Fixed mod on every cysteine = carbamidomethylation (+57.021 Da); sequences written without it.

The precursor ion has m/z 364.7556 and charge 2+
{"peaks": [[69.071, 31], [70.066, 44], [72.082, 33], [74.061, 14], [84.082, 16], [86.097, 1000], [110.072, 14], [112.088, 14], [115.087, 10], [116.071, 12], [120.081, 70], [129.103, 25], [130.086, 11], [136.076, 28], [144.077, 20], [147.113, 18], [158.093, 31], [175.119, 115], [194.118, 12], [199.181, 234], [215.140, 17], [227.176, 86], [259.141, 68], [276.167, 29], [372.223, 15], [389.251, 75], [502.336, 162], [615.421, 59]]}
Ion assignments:
  84.08 Imm-K-NH3
  86.10 Imm-L/I
  129.10 y1-H2O
  130.09 y1-NH3
  147.11 y1
  199.18 a2
  227.18 b2
  372.22 y4-NH3
  389.25 y4
  502.34 y5
  615.42 y6
Proposed peptides:
1. ILIGGKK (moderate)
Precursor neutral mass: 727.497 Da

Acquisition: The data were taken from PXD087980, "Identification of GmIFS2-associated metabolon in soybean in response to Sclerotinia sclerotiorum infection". organism=Glycine max. Conditions of this sample: strain: Williams 82; material: stem; genotype: GmIFS2-YFP transgenic; treatment: Sclerotinia sclerotiorum infection; extract: anti-GFP co-immunoprecipitation. Enzymatic digestion was performed using trypsin. Acquired on Q Exactive.